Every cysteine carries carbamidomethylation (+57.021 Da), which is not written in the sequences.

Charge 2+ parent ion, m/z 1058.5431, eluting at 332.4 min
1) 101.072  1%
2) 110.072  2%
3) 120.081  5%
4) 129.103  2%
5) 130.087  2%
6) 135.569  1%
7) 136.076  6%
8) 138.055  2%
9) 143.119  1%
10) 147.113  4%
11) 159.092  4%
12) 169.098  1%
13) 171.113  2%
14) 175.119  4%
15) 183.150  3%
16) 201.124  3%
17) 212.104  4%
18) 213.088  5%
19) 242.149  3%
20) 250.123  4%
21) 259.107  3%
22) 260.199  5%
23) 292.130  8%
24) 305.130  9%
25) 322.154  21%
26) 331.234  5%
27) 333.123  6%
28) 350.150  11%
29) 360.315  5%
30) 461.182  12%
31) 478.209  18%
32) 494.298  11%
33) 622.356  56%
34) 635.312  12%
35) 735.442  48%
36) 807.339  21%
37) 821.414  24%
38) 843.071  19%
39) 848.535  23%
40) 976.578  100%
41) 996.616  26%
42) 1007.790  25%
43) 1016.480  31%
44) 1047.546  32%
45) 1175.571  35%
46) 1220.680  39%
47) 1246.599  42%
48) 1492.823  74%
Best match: WYQFTGDELGAILGAYAIK
Confidence in the match: very high
Competing matches: none found
Modified residues: none | Calculated mass: 2115.0677 Da | Bond coverage: 10 of 18 | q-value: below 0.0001
Fragment assignments:
1) 101.072  1% = imm(Q)
2) 110.072  2% = ?
3) 120.081  5% = imm(F)
4) 129.103  2% = y1-H2O
5) 130.087  2% = y1-NH3
6) 135.569  1% = ?
7) 136.076  6% = imm(Y)
8) 138.055  2% = ?
9) 143.119  1% = internal LG-CO
10) 147.113  4% = y1
11) 159.092  4% = imm(W)
12) 169.098  1% = ?
13) 171.113  2% = internal LG
14) 175.119  4% = ?
15) 183.150  3% = ?
16) 201.124  3% = ?
17) 212.104  4% = ?
18) 213.088  5% = ?
19) 242.149  3% = internal LGA
20) 250.123  4% = ?
21) 259.107  3% = ?
22) 260.199  5% = y2
23) 292.130  8% = internal YQ
24) 305.130  9% = ?
25) 322.154  21% = a2
26) 331.234  5% = y3
27) 333.123  6% = ?
28) 350.150  11% = b2
29) 360.315  5% = ?
30) 461.182  12% = b3-NH3
31) 478.209  18% = b3
32) 494.298  11% = y4
33) 622.356  56% = y6
34) 635.312  12% = ?
35) 735.442  48% = y7
36) 807.339  21% = ?
37) 821.414  24% = ?
38) 843.071  19% = ?
39) 848.535  23% = y8
40) 976.578  100% = y10
41) 996.616  26% = ?
42) 1007.790  25% = ?
43) 1016.480  31% = ?
44) 1047.546  32% = ?
45) 1175.571  35% = ?
46) 1220.680  39% = ?
47) 1246.599  42% = ?
48) 1492.823  74% = ?

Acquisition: Species in the dataset: Homo sapiens and Toxoplasma gondii RH. Sample details: strain: RH AP2XII-1 mAID / AP2XI-2 mAID; material: infected human foreskin fibroblast cells; genotype: AP2XII-1 and AP2XI-2 conditional double knockdown (auxin-inducible degron); treatment: indole-3-acetic acid (AP2 depletion); time: 48 h; medium: DMEM with 10% fetal bovine serum. Digest: trypsin. Spectra from Q Exactive HF.